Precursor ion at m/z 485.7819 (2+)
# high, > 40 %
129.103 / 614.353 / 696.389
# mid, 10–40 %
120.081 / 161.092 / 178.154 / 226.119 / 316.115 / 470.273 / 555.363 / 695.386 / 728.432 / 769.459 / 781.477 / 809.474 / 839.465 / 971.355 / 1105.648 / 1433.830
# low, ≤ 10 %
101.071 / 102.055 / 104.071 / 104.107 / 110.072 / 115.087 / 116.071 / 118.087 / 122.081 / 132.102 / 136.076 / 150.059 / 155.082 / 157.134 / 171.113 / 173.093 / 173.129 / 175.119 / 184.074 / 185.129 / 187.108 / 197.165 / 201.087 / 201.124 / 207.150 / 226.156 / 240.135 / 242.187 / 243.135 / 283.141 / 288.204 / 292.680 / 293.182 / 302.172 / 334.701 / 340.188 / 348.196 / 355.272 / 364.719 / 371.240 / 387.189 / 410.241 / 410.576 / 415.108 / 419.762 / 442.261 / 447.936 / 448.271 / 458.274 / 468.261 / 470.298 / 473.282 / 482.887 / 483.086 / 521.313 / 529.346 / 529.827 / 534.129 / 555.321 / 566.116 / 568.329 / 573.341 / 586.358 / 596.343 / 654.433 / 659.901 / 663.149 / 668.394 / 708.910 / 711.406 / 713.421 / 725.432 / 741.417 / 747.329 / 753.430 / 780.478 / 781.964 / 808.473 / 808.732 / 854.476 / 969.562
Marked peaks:
- 132.10: y1 +L
- 242.19: b2 +KI
- 355.27: b3 +I
- 470.30: b4 +D
- 614.35: b6 +SG
- 711.41: b7 +P
- 839.47: b8 +Q
- 243.14: y2-NH3
- 340.19: y3-NH3
- 596.34: b6-H2O
- 586.36: a6
- 101.07: imm(Q)
Interpretation: KIIDSGPQL 0.90
Modified residues: none | Calculated mass: 969.5495 Da | Cleavages seen: 6 of 8 | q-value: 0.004 | Source protein: Protein FAM91A1 (FAM91A1, Q658Y4) | Taxon: Homo sapiens | Measured neutral mass: 969.549 Da | Order not fixed by the main ion series: K1-I2, S5-G6

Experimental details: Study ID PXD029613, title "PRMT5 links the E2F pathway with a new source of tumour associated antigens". Sample: Homo sapiens. Sample conditions: strain: HCT116; material: colon cancer cells. A protease was not used on the sample before the peptides were measured. Which instrument? Orbitrap Fusion Lumos.